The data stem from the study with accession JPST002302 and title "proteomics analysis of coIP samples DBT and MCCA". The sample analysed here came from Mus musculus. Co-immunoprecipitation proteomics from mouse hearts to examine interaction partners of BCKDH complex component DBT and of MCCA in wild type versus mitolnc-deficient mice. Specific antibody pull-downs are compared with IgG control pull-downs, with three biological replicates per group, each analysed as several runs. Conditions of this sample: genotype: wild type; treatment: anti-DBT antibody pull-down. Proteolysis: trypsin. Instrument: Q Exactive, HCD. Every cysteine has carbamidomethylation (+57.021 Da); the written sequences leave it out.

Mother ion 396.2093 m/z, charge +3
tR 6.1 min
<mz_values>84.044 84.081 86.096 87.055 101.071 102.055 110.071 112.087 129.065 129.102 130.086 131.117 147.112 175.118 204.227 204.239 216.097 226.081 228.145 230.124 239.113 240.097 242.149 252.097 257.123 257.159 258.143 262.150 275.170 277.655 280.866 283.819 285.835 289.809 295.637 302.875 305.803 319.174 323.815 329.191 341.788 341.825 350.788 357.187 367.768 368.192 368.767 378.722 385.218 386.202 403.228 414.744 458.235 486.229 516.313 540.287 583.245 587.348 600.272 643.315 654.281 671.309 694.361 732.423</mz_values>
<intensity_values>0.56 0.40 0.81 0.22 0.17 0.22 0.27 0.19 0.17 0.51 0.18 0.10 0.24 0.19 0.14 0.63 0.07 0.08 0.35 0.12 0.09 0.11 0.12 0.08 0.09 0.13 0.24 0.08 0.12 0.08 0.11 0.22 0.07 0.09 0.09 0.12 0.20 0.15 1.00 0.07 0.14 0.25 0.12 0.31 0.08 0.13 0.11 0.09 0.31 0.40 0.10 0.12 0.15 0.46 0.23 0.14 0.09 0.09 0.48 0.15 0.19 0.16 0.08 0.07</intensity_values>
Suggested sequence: RAEENALQQK
Probability: 0.99
Modified residues: none | Calculated mass: 1185.6102 Da | Error: -3.5 ppm | Cleavages seen: 8 of 9 | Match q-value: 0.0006 | Protein's organism: Mus musculus
Interpreted peaks:
* 86.10 = immonium L/I
* 84.04 = immonium E-H2O
* 129.10 = y1-H2O
* 600.27 = b5
* 486.23 = b4
* 84.08 = immonium K-NH3
* 386.20 = y3-NH3
* 228.15 = b2
* 385.22 = y3-H2O
* 357.19 = b3
* 258.14 = y2-NH3
* 147.11 = y1
* 516.31 = y4
* 102.06 = immonium E
* 87.06 = immonium N
* 654.28 = b6-NH3
* 112.09 = immonium R-NH3
* 130.09 = y1-NH3
* 101.07 = immonium Q
* 671.31 = b6
* 458.24 = a4
* 643.32 = a6
* 257.16 = y2-H2O
* 275.17 = y2
* 403.23 = y3
* 587.35 = y5
* 583.25 = b5-NH3
* 329.19 = a3